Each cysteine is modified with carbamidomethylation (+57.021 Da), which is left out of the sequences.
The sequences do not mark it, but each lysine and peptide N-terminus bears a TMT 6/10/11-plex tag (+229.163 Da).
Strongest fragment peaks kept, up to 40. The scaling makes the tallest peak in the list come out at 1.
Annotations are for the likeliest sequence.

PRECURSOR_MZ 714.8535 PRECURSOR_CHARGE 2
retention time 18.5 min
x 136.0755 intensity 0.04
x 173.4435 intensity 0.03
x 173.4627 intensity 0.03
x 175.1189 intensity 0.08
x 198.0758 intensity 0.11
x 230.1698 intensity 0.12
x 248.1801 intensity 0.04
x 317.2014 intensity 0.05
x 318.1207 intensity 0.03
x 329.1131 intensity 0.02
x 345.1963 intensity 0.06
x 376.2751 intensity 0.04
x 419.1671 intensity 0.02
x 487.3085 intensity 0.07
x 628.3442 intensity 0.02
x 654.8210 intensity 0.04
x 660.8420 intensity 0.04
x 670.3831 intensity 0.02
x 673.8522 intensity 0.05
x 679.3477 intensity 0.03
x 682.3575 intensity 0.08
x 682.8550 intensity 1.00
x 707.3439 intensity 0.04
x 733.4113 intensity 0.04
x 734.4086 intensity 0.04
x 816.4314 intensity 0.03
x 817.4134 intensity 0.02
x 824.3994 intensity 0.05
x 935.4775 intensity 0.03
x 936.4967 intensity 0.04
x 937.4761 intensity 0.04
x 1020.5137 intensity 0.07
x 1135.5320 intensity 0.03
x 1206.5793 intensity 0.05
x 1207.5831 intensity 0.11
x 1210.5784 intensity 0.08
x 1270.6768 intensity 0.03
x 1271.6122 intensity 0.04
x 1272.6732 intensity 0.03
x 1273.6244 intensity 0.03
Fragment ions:
- y1 +R, 175.1189
- y7, 824.3994
- y8 +I, 937.4761
- b1 +D, 345.1963
- y2-NH3, 318.1207
- y3-NH3, 419.1671
- y9-CH4SO, 1020.5137
- b6-CH4SO, 816.4314
- a1, 317.2014
- p-CH4SO^2, 682.8550
- whole tag, 230.1698
Likeliest peptide: DM[Oxidation]ISSTLTCR
Confidence: strong
Other contenders: none
Theoretical neutral mass: 1427.6951 Da
Precursor mass error: -1.9 ppm
Intensity explained: 55%

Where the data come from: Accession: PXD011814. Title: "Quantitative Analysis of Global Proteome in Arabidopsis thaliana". The biological source of the sample is Arabidopsis thaliana. Cleavage enzyme: trypsin. Note that the data were acquired on Q Exactive with HCD fragmentation.